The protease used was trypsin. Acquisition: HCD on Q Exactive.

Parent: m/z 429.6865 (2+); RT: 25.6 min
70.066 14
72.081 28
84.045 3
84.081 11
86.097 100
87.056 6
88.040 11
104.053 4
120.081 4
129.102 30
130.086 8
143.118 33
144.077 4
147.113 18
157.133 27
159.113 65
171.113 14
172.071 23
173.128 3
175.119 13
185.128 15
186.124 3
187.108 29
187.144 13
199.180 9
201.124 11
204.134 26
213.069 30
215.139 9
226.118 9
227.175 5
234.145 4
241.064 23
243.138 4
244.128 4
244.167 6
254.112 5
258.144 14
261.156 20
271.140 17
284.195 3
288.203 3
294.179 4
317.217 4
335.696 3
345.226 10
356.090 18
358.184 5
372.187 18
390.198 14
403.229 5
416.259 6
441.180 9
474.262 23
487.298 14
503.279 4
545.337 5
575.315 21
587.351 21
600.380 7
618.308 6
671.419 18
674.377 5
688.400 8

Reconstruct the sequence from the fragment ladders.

In neutral form, the 2+ precursor at m/z 429.6865 has a mass of 857.358 Da.

y series, C-terminal end first, starting from the mass of water plus a proton (19.018):
y1 147.113: +128.095 = K
y2 261.156: +114.043 = N
y3 390.198: +129.042 = E
y4 503.279: +113.081 = L/I
y5 618.308: +115.029 = D
Final y -> MH+: 240.06 = a gap, not read here

b ladder from the N-terminus, baseline proton = 1.007:
b 241.064: +240.057 = a gap, not read here
b 356.090: +115.026 = D

Combined: <gap 240.057>DLENK. These steps give only the mass of each gap. Read L as L or I.

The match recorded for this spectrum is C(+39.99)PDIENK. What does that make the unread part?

240.057 = C(+39.99)P (calculated 240.057)
Its calculated mass is 857.359 Da, and the precursor gives 857.358.

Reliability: 90%
Peak assignments: {"147.113": "y1", "261.156": "y2", "390.198": "y3", "503.279": "y4", "618.308": "y5", "358.184": "y6(2+)", "241.064": "b2", "356.090": "b3", "129.102": "y1-18", "130.086": "y1-17", "244.128": "y2-17", "372.187": "y3-18", "243.138": "y4-18(2+)", "213.069": "a2", "70.066": "imm. P", "84.045": "imm. E-18", "84.081": "imm. K-17", "86.097": "imm. L/I", "87.056": "imm. N", "88.040": "imm. D"}